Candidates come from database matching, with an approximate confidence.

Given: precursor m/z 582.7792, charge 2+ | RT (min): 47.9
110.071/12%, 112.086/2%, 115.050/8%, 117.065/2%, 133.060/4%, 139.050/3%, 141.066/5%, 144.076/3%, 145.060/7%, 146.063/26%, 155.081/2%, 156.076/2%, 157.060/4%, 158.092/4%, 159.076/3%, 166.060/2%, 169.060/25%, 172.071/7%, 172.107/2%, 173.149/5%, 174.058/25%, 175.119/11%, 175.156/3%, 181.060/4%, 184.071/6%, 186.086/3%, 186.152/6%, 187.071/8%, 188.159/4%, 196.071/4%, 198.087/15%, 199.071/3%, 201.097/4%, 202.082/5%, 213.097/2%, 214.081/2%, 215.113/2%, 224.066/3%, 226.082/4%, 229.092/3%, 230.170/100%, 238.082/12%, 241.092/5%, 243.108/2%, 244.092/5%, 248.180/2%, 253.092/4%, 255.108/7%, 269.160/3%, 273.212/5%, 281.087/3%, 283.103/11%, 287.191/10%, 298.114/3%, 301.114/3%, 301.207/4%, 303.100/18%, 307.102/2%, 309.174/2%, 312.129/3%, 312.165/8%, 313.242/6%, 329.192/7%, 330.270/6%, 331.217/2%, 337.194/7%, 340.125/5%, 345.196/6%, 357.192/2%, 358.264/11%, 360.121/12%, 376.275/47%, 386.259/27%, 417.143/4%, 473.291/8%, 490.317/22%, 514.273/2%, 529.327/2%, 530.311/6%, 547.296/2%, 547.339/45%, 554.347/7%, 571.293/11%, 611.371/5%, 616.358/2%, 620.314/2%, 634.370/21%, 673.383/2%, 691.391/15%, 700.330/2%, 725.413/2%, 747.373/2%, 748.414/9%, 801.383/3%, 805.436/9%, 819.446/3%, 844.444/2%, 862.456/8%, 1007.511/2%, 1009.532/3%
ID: (+42.01)-MEGGGGSGNK(+229.16), 0.99
Calculated mass: 1163.5444 Da; Precursor error: -0.5 ppm; Explained intensity: 55%; Protein: Mitochondrial import inner membrane translocase subunit Tim23 (TIMM23, O14925); Location: 1-10; Organism: Homo sapiens; Precursor neutral mass: 1163.544 Da
Peak labels: 146.063 a1; 172.071 GGG internal; 174.058 b1; 184.071 GGS-H2O internal; 202.082 GGS internal; 226.082 EGG-H2O internal; 229.092 GGGG internal; 230.170 tag ion; 244.092 EGG internal; 301.114 EGGG internal; 303.100 b2; 337.194 y5-H2O^2+; 358.264 y1-H2O; 360.121 b3; 376.275 y1; 417.143 b4; 473.291 y2-NH3; 490.317 y2; 529.327 y3-H2O; 530.311 y3-NH3; 547.339 y3; 616.358 y4-H2O; 634.370 y4; 673.383 y5-H2O; 691.391 y5; 748.414 y6; 805.436 y7; 844.444 y8-H2O; 862.456 y8

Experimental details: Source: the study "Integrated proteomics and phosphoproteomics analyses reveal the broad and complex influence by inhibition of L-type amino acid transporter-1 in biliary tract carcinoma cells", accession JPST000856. Biological source: Homo sapiens. Conditions of this sample: strain: KKU-055; material: biliary tract cancer cells; extract: whole proteome. Proteins were subjected to digestion with trypsin. Note that the instrument was Q Exactive.